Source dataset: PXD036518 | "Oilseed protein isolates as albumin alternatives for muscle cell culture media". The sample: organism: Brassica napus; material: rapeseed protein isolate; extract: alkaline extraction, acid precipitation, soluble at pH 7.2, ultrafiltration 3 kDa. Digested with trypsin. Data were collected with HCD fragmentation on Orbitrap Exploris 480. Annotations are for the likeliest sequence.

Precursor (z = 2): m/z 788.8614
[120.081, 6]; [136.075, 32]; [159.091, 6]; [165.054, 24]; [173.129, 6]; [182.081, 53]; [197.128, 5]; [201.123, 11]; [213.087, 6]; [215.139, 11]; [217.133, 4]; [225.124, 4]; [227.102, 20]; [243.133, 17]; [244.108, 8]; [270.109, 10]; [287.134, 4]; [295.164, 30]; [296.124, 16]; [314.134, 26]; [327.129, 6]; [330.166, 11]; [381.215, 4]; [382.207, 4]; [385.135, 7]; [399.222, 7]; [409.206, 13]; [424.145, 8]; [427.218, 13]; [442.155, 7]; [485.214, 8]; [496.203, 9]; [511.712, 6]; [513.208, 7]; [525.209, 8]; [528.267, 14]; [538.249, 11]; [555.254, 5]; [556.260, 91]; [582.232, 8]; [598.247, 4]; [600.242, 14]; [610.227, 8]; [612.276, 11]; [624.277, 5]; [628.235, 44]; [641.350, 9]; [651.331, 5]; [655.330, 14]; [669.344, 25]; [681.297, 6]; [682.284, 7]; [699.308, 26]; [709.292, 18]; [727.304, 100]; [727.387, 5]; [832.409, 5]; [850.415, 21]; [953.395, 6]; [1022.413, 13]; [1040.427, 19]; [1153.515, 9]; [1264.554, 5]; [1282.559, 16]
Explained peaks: Y immonium 136.075; W immonium 159.091; int SI-CO 173.129; y1 182.081; int VP 197.128; int SI 201.123; int PD 213.087; int IE-CO 215.139; int IE-H2O 225.124; int PE 227.102; int IE 243.133; int GW 244.108; b3 270.109; y2 295.164; int PES-H2O 296.124; int PES 314.134; int GPDG 327.129; int ESI 330.166; b4 385.135; b5-H2O 424.145; int PESI 427.218; b5 442.155; int PDGWV 555.254; int PESIE 556.260; a6 600.242; b6-H2O 610.227; b6 628.235; int PESIEI 669.344; a7 699.308; b7-H2O 709.292; b7 727.304; y7-H2O 832.409; y7 850.415; b9 953.395; b10-H2O 1022.413; b10 1040.427; b11 1153.515; b12-H2O 1264.554; b12 1282.559
Hits:
#1 DGPDGWVPESIEIY, 99%
Mods: none | Elemental formula: C72H101N15O25 | Theoretical neutral mass: 1575.7093 Da | Intensity explained: 78% | Bonds covered: 10 of 13 | Precursor neutral mass: 1575.708 Da | Peptide ends: one end was not made by the enzyme